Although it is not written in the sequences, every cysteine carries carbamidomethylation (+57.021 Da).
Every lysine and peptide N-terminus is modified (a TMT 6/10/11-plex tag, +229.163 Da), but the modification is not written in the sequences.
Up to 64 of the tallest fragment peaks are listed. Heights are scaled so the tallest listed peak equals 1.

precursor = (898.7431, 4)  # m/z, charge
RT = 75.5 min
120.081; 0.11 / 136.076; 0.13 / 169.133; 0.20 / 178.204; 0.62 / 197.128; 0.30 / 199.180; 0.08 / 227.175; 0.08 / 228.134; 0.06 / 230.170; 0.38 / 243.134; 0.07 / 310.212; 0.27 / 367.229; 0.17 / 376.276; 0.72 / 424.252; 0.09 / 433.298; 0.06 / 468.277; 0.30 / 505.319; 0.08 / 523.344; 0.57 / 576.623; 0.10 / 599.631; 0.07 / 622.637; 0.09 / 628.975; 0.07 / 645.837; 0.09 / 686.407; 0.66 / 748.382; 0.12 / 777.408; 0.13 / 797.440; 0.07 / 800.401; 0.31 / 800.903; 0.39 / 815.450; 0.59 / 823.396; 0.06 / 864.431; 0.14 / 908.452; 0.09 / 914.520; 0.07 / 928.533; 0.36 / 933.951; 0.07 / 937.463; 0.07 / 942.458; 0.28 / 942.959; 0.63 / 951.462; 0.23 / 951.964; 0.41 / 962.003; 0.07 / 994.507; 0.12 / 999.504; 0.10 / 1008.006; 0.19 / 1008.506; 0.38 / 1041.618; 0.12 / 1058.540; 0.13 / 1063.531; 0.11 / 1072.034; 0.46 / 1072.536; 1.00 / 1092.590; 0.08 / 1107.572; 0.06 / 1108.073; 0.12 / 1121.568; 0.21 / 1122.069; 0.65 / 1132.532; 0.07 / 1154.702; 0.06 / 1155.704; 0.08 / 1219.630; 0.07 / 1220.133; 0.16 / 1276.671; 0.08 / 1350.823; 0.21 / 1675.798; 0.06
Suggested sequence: HTPPDVEREPPDQSSIQVPVLLLEYFK - very high
Theoretical neutral mass: 3590.9390 Da
Precursor error: +1.2 ppm
Intensity explained: 78%
Species: Mus musculus
Measured neutral mass: 3590.943 Da
Residues whose order the peaks leave open: P3-D5, V6-E9, P10-D12, P19-V20
Assigned peaks:
120.081; 0.11 = immonium F / 136.076; 0.13 = immonium Y / 169.133; 0.20 = int(VP-28) / 178.204; 0.62 = unknown / 197.128; 0.30 = int(VP) / 199.180; 0.08 = int(LL-28) / 227.175; 0.08 = int(LL) / 228.134; 0.06 = int(QV) / 230.170; 0.38 = tag ion / 243.134; 0.07 = int(LE) / 310.212; 0.27 = int(PVL) / 367.229; 0.17 = b1 / 376.276; 0.72 = y1 / 424.252; 0.09 = int(QVPV) / 433.298; 0.06 = unknown / 468.277; 0.30 = b2 / 505.319; 0.08 = unknown / 523.344; 0.57 = y2 / 576.623; 0.10 = b13^3 / 599.631; 0.07 = unknown / 622.637; 0.09 = unknown / 628.975; 0.07 = unknown / 645.837; 0.09 = b9^2 / 686.407; 0.66 = y3 / 748.382; 0.12 = unknown / 777.408; 0.13 = b5 / 797.440; 0.07 = y4-18 / 800.401; 0.31 = b12^2 / 800.903; 0.39 = b12^2 13C / 815.450; 0.59 = y4 / 823.396; 0.06 = unknown / 864.431; 0.14 = b13^2 / 908.452; 0.09 = unknown / 914.520; 0.07 = unknown / 928.533; 0.36 = y5 / 933.951; 0.07 = unknown / 937.463; 0.07 = unknown / 942.458; 0.28 = b15-18^2 / 942.959; 0.63 = b15-18^2 13C / 951.462; 0.23 = b15^2 / 951.964; 0.41 = b15^2 13C / 962.003; 0.07 = unknown / 994.507; 0.12 = unknown / 999.504; 0.10 = unknown / 1008.006; 0.19 = b16^2 / 1008.506; 0.38 = b16^2 13C / 1041.618; 0.12 = y6 / 1058.540; 0.13 = unknown / 1063.531; 0.11 = b17-17^2 / 1072.034; 0.46 = b17^2 / 1072.536; 1.00 = b17^2 13C / 1092.590; 0.08 = unknown / 1107.572; 0.06 = unknown / 1108.073; 0.12 = unknown / 1121.568; 0.21 = b18^2 / 1122.069; 0.65 = unknown / 1132.532; 0.07 = unknown / 1154.702; 0.06 = y7 / 1155.704; 0.08 = y7 13C / 1219.630; 0.07 = b20^2 / 1220.133; 0.16 = b20^2 13C / 1276.671; 0.08 = unknown / 1350.823; 0.21 = y9 / 1675.798; 0.06 = unknown

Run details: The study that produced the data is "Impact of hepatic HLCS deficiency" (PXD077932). Source species: Mus musculus. Digestion of the proteins employed trypsin. How were the spectra acquired? On Orbitrap Fusion Lumos, using HCD.